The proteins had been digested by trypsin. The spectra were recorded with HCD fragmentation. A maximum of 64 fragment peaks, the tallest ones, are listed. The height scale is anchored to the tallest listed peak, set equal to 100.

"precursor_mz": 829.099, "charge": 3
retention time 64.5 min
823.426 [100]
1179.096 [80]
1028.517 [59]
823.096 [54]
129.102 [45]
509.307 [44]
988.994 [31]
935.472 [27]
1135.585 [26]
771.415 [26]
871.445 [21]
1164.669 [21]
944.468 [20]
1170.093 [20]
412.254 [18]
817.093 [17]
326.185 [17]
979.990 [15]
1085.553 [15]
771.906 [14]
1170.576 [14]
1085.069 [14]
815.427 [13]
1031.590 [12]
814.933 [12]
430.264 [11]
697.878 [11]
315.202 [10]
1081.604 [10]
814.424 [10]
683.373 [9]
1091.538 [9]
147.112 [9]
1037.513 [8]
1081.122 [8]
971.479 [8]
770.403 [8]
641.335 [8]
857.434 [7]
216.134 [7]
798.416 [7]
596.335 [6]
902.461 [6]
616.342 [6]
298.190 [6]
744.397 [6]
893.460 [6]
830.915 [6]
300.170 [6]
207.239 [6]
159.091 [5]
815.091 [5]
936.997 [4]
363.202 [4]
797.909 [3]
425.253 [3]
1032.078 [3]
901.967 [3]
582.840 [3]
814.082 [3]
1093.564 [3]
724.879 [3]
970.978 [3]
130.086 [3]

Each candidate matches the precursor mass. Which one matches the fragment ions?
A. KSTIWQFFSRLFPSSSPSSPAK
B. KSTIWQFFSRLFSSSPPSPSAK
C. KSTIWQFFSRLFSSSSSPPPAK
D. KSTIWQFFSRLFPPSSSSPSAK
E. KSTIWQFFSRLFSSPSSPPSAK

(C)
Tally of matched b and y ions: 19 for A, 23 for B, 29 for C, 18 for D and 21 for E.

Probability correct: 99%
Matched peaks: precursor-NH3+++ at 823.426 | y21++ at 1179.096 | y18++ at 1028.517 | precursor-H2O+++ at 823.096 | y1-H2O at 129.102 | y5 at 509.307 | b17++ at 988.994 | y17++ at 935.472 | y20++ at 1135.585 | b12++ at 771.415 | y16++ at 871.445 | y10 at 944.468 | b21++ at 1170.093 | y4 at 412.254 | b17-H2O++ at 979.990 | y21-NH3++ at 1170.576 | y19++ at 1085.069 | b13++ at 814.933 | b4 at 430.264 | b11++ at 697.878 | y3 at 315.202 | y7 at 683.373 | y11 at 1091.538 | y1 at 147.112 | b18++ at 1037.513 | y8 at 770.403 | b10++ at 641.335 | y9 at 857.434 | b2 at 216.134 | y6 at 596.335 | b5 at 616.342 | b6 at 744.397 | b15-NH3++ at 893.460 | internal-IW at 300.170 | imm W at 159.091 | internal-PPPA at 363.202 | y15++ at 797.909 | b15++ at 901.967 | y1-NH3 at 130.086